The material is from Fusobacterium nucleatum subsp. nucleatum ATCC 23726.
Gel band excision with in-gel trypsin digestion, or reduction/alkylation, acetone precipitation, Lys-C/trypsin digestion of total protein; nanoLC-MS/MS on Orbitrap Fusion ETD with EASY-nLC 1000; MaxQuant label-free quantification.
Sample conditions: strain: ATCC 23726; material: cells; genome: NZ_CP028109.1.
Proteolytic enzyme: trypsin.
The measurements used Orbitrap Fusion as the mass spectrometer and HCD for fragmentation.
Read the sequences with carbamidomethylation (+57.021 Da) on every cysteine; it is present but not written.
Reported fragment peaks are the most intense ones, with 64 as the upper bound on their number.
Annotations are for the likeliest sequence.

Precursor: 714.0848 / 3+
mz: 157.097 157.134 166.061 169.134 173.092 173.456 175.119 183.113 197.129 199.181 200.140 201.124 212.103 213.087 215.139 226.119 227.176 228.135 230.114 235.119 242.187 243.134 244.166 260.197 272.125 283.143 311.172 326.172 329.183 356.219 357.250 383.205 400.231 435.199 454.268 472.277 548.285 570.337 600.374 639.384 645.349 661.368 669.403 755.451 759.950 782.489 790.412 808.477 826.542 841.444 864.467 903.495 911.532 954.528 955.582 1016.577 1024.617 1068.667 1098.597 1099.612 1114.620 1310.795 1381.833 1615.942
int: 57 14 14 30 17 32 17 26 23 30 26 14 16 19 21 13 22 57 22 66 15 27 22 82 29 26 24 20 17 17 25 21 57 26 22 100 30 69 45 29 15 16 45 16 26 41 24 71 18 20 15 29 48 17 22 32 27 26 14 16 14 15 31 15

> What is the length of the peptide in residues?
Peptide length = 20 residues.

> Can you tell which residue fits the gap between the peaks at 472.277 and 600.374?
Between the peaks lies a gap of 128.097, matching lysine (K), for which the residue mass is 128.095.

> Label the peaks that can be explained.
y2 260.197, y4 472.277, y5 600.374, y7 826.542, y8 955.582, y9 1068.667, y11 1310.795, y12 1381.833, y13²⁺ 759.950, y14 1615.942, y14²⁺ 808.477, b2 157.097, b3 228.135, b4 329.183, y2-H2O 242.187, y4-H2O 454.268, b4-H2O 311.172, a3 200.140, int(GAT-H2O) 212.103, int(GAT) 230.114, int(PDL) 326.172, int(EIL) 356.219, int(PHAE) 435.199, int(PHAEI) 548.285, int(PHAEIL) 661.368

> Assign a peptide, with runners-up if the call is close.
1. VGATPVPHAEILELIKPDLK (99%)
Likely co-fragmented peptide: AAEMLELVGIPGAR/2 at m/z 713.89, with y1 175.119, b3 272.125, y4 400.231, y6 570.337, y7 669.403, y8 782.489, y9 911.532, y10 1024.617